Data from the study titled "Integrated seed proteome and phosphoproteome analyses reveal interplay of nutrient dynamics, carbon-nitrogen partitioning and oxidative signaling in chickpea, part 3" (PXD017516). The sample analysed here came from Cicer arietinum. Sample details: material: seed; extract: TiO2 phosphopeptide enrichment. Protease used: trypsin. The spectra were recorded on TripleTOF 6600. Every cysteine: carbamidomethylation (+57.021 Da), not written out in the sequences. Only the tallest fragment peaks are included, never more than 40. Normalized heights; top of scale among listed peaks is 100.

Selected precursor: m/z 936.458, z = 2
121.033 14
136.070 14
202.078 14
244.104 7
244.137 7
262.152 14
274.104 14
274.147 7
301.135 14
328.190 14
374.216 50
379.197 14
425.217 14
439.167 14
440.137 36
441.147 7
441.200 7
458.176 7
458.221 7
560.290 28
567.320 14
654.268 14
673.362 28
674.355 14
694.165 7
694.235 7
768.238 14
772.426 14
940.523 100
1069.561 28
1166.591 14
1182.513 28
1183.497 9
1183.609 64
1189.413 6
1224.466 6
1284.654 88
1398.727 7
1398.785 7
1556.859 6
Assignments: y_4 374.216; y_7 +IAD 673.362; y_8 +V 772.426; y_10 +PA 940.523; y_11 +E 1069.561; y_12 +N 1183.609; y_13 +T 1284.654; y_12-NH3 1166.591; b_12-NH3 1182.513; internal DGT 274.104; internal LTNE 458.221
Sequence: SNDGTLTNEPAVIADAAGR (prob. 90%)
PTMs: none
Calculated mass: 1870.9021 Da
Share of listed intensity explained: 56%
Backbone bonds with an ion: 7 of 18
Protein match: YTH domain-containing family protein (LOC101510757, A0A1S3DXK7)
Taxon: Cicer arietinum
Precursor neutral mass: 1870.901 Da